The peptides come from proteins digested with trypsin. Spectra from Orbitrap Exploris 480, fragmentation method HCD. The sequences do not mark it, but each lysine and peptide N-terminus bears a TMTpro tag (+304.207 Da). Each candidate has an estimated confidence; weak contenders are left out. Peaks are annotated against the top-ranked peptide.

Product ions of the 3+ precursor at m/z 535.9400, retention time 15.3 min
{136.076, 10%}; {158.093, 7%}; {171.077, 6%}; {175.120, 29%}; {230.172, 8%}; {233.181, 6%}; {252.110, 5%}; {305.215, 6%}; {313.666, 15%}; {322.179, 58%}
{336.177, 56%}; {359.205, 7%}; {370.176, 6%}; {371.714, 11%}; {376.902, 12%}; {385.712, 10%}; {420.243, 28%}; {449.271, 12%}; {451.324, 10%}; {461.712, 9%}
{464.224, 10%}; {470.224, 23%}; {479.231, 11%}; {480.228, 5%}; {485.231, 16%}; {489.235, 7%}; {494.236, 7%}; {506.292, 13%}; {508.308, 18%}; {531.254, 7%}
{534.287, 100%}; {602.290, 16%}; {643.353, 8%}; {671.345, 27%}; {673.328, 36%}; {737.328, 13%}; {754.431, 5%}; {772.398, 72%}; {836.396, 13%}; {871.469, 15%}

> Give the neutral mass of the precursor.
First m/z − 1.00728, then × 3: 1604.798 Da.

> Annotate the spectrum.
175.120	y1
737.328	y7
836.396	y8
420.243	b1
534.287	b2
671.345	b3
336.177	b3^2+
385.712	b4^2+
158.093	y1-17
531.254	y5-64
602.290	y6-64
673.328	y7-64
772.398	y8-64
871.469	y9-64
506.292	a2
643.353	a3
252.110	internal NH
305.215	tag ion

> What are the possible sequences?
DNHVVAAGSM[Oxidation]ER
Probability correct: 99%

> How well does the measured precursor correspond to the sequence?
Error +5.0 ppm vs. calculated m/z 535.9373.

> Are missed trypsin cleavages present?
It has none.

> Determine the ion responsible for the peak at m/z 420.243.
The peak at m/z 420.243 is assigned to b1, which represents the first residue (D), charge 1+.